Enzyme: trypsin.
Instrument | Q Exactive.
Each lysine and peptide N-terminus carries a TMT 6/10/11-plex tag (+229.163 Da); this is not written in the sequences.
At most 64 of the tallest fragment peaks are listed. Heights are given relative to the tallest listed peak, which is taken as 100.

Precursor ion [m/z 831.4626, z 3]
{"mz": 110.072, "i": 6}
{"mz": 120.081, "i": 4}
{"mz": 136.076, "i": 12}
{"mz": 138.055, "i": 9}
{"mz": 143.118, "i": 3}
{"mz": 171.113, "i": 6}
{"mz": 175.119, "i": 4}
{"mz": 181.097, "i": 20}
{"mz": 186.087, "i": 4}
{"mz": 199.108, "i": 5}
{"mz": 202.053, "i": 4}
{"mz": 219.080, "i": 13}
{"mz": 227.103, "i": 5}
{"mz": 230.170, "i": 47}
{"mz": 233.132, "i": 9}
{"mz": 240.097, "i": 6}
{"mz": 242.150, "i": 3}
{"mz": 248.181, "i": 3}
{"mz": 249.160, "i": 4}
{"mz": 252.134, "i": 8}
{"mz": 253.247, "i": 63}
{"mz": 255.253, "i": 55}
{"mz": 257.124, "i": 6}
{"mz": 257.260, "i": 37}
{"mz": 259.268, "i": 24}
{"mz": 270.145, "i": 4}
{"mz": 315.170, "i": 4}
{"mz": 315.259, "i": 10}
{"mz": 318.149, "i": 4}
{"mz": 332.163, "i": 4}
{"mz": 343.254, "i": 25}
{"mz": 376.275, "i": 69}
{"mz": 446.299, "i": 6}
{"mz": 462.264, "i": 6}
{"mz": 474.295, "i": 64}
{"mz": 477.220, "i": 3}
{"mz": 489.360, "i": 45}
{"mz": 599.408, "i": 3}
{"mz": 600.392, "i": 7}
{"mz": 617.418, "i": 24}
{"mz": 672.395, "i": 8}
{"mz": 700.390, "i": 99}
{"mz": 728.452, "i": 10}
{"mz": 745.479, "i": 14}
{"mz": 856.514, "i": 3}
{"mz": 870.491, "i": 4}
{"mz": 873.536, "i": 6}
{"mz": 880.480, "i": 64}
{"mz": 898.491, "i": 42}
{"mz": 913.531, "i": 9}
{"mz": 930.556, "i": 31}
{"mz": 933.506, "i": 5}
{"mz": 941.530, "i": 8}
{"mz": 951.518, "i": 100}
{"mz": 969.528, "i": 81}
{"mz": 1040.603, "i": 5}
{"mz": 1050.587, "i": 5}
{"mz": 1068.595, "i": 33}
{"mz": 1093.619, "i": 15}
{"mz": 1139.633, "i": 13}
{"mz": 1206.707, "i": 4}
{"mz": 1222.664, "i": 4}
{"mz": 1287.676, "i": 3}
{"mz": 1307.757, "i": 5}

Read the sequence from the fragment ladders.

Precursor at m/z 831.4626 and 3+, hence neutral mass 2491.366 Da.

y series, read from the C-terminus, starting from water plus a proton (19.018):
y1 376.275: +357.257 = K(+229.16)
y2 489.360: +113.085 = L/I
y3 617.418: +128.058 = Q
y4 745.479: +128.061 = Q
y5 873.536: +128.057 = Q
y6 930.556: +57.020 = G
y7 1093.619: +163.063 = Y
y8 1206.707: +113.088 = L/I
Step from the last y ion to MH+: 1285.67 = a stretch of undetermined residues

The b ions, taken from the N-terminus, build up from a proton (1.007):
b1 343.254: +342.247 = L/I with the terminal +229.16
b2 474.295: +131.041 = M
b4 700.390: +226.095 = a gap that fits E + P (order open)
b6 898.491: +198.101 = a gap that fits P + T (order open)
b7 969.528: +71.037 = A
b8 1068.595: +99.067 = V
b9 1139.633: +71.038 = A

Across the two ladders, b 1139.633 to the complement of y 1206.707: 147.04 = M(+15.99)

From these steps alone: LM[226.095 Da][198.101 Da]AVAM(ox)LYGQQQLK. Read L as L or I.

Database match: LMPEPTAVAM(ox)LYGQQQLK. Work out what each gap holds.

Gap 226.095 -> PE (226.095)
Gap 198.101 -> PT (198.100)
The peptide's calculated mass is 2491.358 Da.

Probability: 0.99
Labelled peaks: y1+ 376.275, y2+ 489.360, y3+ 617.418, y4+ 745.479, y5+ 873.536, y6+ 930.556, y7+ 1093.619, y8+ 1206.707, b1+ 343.254, b2+ 474.295, b4+ 700.390, b6+ 898.491, b7+ 969.528, b8+ 1068.595, b9+ 1139.633, y3-H2O+ 599.408, y3-NH3+ 600.392, y4-NH3+ 728.452, y5-NH3+ 856.514, y6-NH3+ 913.531, b6-H2O+ 880.480, b7-H2O+ 951.518, b8-H2O+ 1050.587, b10-CH4SO+ 1222.664, a1+ 315.259, a2+ 446.299, a4+ 672.395, a6+ 870.491, a7+ 941.530, a8+ 1040.603, int. AV-CO 143.118, int. AV 171.113, int. PT-H2O 181.097, int. GQ 186.087, int. PT 199.108, int. AM(ox) 219.080, int. PE 227.103, int. QL 242.150, int. PTA-H2O 252.134, int. QQ 257.124, int. PTA 270.145, int. VAM(ox) 318.149, int. AM(ox)L 332.163, immonium Y 136.076, intact tag 230.170